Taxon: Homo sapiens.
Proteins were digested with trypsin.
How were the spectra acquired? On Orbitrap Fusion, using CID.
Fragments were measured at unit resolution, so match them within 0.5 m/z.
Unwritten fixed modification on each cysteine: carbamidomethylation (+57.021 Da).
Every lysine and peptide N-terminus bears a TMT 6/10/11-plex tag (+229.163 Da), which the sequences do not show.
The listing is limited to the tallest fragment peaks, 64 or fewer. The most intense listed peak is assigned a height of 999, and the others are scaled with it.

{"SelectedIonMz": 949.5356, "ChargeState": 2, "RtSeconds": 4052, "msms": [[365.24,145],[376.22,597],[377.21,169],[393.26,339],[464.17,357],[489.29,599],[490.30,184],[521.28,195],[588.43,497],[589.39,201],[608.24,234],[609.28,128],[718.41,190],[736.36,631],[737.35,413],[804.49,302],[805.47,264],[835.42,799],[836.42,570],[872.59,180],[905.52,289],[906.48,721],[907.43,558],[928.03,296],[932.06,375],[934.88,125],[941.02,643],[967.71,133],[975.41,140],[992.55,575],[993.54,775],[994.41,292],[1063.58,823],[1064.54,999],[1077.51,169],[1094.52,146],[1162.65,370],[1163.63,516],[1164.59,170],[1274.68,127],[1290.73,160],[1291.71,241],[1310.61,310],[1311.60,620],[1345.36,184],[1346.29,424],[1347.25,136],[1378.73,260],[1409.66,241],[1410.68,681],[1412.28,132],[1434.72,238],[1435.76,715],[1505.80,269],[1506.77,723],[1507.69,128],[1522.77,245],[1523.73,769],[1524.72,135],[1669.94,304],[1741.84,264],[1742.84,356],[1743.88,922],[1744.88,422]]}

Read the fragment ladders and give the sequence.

A precursor at m/z 949.5356 with charge 2+ means a neutral mass of 1897.057 Da.

Stepping through the y ions from the C-terminus, beginning from water plus a proton (19.018):
y1 376.22: +357.20 = K(+229.16)
y2 489.29: +113.07 = L/I
y3 588.43: +99.14 = V
y5 804.49: +216.06 = perhaps D + T, or E + S (order unknown)
y6 905.52: +101.03 = T
y7 992.55: +87.03 = S
y8 1063.58: +71.03 = A
y9 1162.65: +99.07 = V
y10 1290.73: +128.08 = Q
y12 1434.72: +143.99 = perhaps G + S (order unknown)
y13 1505.80: +71.08 = A
Last y ion to whole peptide (MH+): 392.26 = Y with the terminal +229.16

Reading from the N-terminal end, the b series starts at a proton (1.007):
b1 393.26: +392.25 = Y with the terminal +229.16
b2 464.17: +70.91 = A
b3 521.28: +57.11 = G
b4 608.24: +86.96 = S
b5 736.36: +128.12 = Q
b6 835.42: +99.06 = V
b7 906.48: +71.06 = A
b8 993.54: +87.06 = S
b9 1094.52: +100.98 = T
b11 1310.61: +216.09 = perhaps D + T, or E + S (order unknown)
b12 1409.66: +99.05 = V
b13 1522.77: +113.11 = L/I
From the last b ion to the whole peptide (MH+ - H2O): 357.28 = K(+229.16)

These steps get as far as YAGSQVAST<gap 216.09>VLK, leaving the gaps open. I and L are not distinguished.

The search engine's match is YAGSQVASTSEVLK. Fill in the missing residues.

216.09 Da is SE, whose residues add up to 216.075.
The peptide's calculated mass is 1897.056 Da.

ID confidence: very high
Identified fragments:
y(1) 376.22
y(2) 489.29
y(3) 588.43
y(5) 804.49
y(6) 905.52
y(7) 992.55
y(8) 1063.58
y(9) 1162.65
y(10) 1290.73
y(12) 1434.72
y(13) 1505.80
b(1) 393.26
b(2) 464.17
b(3) 521.28
b(4) 608.24
b(5) 736.36
b(6) 835.42
b(7) 906.48
b(8) 993.54
b(9) 1094.52
b(11) 1310.61
b(12) 1409.66
b(13) 1522.77
b(8)-H2O 975.41
b(9)-NH3 1077.51
a(1) 365.24
y(1) 13C 377.21
y(2) 13C 490.30
y(3) 13C 589.39
b(8) 13C 994.41